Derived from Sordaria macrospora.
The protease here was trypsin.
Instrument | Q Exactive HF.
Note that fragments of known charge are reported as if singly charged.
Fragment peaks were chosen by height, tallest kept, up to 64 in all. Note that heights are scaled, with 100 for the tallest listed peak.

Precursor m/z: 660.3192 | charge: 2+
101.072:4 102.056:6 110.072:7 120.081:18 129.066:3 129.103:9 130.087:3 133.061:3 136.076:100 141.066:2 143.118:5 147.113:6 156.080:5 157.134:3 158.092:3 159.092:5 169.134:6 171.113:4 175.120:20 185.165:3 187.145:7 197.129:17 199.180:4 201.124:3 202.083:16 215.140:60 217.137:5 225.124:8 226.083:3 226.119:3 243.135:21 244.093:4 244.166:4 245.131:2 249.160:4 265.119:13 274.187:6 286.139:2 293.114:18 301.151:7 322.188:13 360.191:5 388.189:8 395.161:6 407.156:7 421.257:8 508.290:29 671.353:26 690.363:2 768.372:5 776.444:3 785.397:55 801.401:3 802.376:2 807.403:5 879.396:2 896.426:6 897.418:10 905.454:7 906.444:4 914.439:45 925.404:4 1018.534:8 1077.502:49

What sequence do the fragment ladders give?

Neutral precursor mass: 1318.624 Da, from m/z 660.3192 at charge 2+.

y series (read from the C-terminus; start 19.018, water plus a proton):
y1 175.120: +156.102 = R
y2 322.188: +147.068 = F
y3 421.257: +99.069 = V
y4 508.290: +87.033 = S
y5 671.353: +163.063 = Y
y6 785.397: +114.044 = N
y7 914.439: +129.042 = E
y8 1077.502: +163.063 = Y
Subtract the last y ion from the whole peptide (MH+): 242.13 = a gap, perhaps E + L/I, or K + N

That gives {242.13}YENYSVFR; these steps do not settle the rest.

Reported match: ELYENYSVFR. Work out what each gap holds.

EL weighs 242.127, for the gap of 242.13.
Total: 1318.619 Da calculated, 1318.624 Da from the precursor.

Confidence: 0.99
Peak annotations:
a1: 102.056
Imm-F: 120.081
Imm-Y: 136.076
y1-NH3: 158.092
y1: 175.120
a2: 215.140
b2-H2O: 225.124
int(EN-H2O): 226.083
b2: 243.135
int(EN): 244.093
int(YE-CO): 265.119
int(YE): 293.114
y2: 322.188
b3-H2O: 388.189
int(YEN): 407.156
y3: 421.257
y4: 508.290
y5: 671.353
y6-NH3: 768.372
y6: 785.397
y7-H2O: 896.426
y7-NH3: 897.418
y7: 914.439
y8: 1077.502